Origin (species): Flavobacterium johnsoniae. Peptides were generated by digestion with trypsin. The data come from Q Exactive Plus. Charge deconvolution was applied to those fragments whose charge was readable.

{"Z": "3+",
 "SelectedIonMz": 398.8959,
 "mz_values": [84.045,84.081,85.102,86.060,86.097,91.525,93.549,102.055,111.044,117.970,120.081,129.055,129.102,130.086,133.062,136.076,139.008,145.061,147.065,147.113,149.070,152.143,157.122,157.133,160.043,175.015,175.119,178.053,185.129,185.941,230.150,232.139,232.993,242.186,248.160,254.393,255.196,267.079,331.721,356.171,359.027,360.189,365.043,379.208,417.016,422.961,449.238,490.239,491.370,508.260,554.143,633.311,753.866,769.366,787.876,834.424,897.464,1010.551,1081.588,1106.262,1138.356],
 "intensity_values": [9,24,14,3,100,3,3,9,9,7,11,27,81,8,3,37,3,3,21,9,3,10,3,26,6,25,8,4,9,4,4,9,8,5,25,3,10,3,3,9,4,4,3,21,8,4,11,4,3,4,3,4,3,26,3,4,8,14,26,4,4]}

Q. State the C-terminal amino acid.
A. Lysine (K).

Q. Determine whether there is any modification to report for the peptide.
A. Negative.

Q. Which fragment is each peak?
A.
mz,ion
84.081,Imm-K-NH3
86.097,Imm-L/I
129.102,y(1)-H2O+
130.086,y(1)-NH3+
136.076,Imm-Y
147.113,y(1)+
157.133,a(2)+
185.129,b(2)+
230.150,y(2)-H2O+
242.186,LK internal
248.160,y(2)+
449.238,y(7)++
769.366,y(6)+
897.464,y(7)+
1010.551,y(8)+
1081.588,y(9)+

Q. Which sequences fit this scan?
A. IALKYDKDTK
Estimated probability: 99%
Next best: none

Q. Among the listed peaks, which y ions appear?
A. y1, y2, y6, y7, y8 and y9.